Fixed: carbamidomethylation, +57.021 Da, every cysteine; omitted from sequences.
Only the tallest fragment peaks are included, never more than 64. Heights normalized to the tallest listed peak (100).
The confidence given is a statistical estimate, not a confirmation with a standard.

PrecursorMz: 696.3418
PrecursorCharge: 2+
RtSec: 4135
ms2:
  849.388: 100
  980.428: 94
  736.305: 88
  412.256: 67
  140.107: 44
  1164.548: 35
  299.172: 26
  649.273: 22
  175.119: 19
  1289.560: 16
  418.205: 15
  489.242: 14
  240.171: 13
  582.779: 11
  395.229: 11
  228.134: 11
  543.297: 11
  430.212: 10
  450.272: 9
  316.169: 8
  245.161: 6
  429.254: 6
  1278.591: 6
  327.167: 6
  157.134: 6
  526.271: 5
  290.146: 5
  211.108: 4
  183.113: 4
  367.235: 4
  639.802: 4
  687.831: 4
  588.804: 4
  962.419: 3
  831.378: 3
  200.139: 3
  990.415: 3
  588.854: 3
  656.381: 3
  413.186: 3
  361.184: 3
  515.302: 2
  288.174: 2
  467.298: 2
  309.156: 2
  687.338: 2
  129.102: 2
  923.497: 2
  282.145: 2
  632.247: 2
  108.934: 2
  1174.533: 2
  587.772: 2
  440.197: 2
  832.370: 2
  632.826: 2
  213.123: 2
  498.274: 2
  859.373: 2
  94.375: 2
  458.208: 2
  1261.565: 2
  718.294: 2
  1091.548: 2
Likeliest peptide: INK[Propionyl]MLSCAGADR
Confidence in the match: fairly confident
Mods: propionylation on K3; Theoretical neutral mass: 1390.6697 Da; Precursor mass error: -0.5 ppm; Intensity explained: 80%; Bond coverage: 11 of 11; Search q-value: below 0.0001; Precursor neutral mass: 1390.669 Da; Residues whose order the peaks leave open: none
Fragment annotation:
175.119: y1
200.139: a2
211.108: b2-NH3
228.134: b2
288.174: int(K[Propionyl]M-CO)
290.146: y2
299.172: int(NK[Propionyl])
316.169: int(K[Propionyl]M)
361.184: y3
395.229: b3-NH3
412.256: b3
418.205: y4
429.254: int(K[Propionyl]ML)
430.212: int(NK[Propionyl]M)
489.242: y5
515.302: a4
526.271: b4-NH3
543.297: b4
582.779: y10(2+)
632.247: y6-NH3
639.802: y11(2+)
649.273: y6
656.381: b5
687.338: precursor-H2O(2+)
687.831: precursor-NH3(2+)
718.294: y7-H2O
736.305: y7
831.378: y8-H2O
832.370: y8-NH3
849.388: y8
962.419: y9-H2O
980.428: y9
1164.548: y10
1261.565: y11-NH3
1278.591: y11

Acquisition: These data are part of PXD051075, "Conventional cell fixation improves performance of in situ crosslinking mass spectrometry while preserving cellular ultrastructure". Species listed for the study: Escherichia coli and Homo sapiens. Sample details: strain: A549; material: cells; treatment: 4% formaldehyde fixation; dose: 1 mM labeling reagent; time: 30 min labeling; medium: Ham's F-12K with 10% FBS. For digestion, trypsin was used. The instrument was Orbitrap Eclipse, and the fragmentation method was HCD.